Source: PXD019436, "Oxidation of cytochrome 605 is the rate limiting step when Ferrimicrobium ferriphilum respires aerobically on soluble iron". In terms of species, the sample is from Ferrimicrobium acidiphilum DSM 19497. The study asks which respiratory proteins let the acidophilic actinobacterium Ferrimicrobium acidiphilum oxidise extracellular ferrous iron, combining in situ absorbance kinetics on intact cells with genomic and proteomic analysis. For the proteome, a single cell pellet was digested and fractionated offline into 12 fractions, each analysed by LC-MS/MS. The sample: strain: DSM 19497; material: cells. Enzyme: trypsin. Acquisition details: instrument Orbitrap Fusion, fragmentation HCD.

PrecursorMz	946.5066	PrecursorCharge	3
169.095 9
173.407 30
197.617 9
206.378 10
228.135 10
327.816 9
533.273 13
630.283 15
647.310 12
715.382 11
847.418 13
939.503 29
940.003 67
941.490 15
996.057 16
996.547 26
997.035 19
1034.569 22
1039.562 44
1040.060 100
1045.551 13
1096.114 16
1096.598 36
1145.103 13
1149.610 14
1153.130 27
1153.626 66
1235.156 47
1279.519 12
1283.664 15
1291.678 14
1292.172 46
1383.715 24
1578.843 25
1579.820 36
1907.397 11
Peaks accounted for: 1040.060 is y20++ iso1; 1153.626 is y22++ iso1; 1039.562 is y20++; 939.503 is y18++; 1153.130 is y22++; 1578.843 is y15; 1383.715 is y26++; 1034.569 is y10; 996.057 is y19++; 1096.114 is y21++; 630.283 is b6-NH3; 1291.678 is y24++; 847.418 is b8; 533.273 is b5; 647.310 is b6
Putative peptide: AAINYNLSIGNKPVFSNGDTTVTVTLK
Probability: 90%
PTMs: none; Precursor error: +0.3 ppm; Matched intensity: 49%; Measured neutral mass: 2836.498 Da; Residues the ladder does not order: A2-I3, N4-Y5, G10-K12, P13-N17, G18-K27